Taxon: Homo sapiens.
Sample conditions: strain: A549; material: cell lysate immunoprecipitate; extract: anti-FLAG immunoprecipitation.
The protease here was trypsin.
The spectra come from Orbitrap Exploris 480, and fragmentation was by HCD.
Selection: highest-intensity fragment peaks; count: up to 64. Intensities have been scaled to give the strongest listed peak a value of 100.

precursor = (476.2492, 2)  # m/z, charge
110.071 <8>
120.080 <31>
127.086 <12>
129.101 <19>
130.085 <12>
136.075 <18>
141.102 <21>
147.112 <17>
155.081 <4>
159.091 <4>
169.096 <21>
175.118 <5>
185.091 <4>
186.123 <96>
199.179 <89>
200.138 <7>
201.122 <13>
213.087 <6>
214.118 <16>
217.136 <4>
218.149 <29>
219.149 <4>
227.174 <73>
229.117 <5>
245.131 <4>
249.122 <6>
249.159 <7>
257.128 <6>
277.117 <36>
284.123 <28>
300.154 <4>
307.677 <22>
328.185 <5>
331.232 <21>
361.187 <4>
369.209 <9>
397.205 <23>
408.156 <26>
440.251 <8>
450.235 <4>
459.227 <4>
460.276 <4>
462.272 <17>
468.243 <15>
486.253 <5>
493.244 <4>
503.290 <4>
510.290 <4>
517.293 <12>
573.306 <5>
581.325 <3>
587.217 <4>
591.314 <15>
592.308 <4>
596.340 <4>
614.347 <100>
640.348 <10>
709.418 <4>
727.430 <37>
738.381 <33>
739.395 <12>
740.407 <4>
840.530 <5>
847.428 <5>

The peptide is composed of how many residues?
8 residues long.

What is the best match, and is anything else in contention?
#1 NVFEMIAK, 99%

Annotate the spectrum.
immonium F = 120.080 | y1-H2O+ = 129.101 | y1-NH3+ = 130.085 | y1+ = 147.112 | a2+ = 186.123 | y2-H2O+ = 200.138 | y2-NH3+ = 201.122 | b2+ = 214.118 | y2+ = 218.149 | y2+ iso1 = 219.149 | y3+ = 331.232 | b3+ = 361.187 | int. FEM = 408.156 | y4+ = 462.272 | y5-H2O+ = 573.306 | y5+ = 591.314 | y6+ = 738.381

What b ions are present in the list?
b2 and b3.

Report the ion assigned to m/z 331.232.
m/z 331.232 corresponds to y3+, i.e. the last 3 residues (IAK), charge 1+.

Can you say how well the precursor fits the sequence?
By calculation the m/z is 476.2520, which means an error of -6.0 ppm.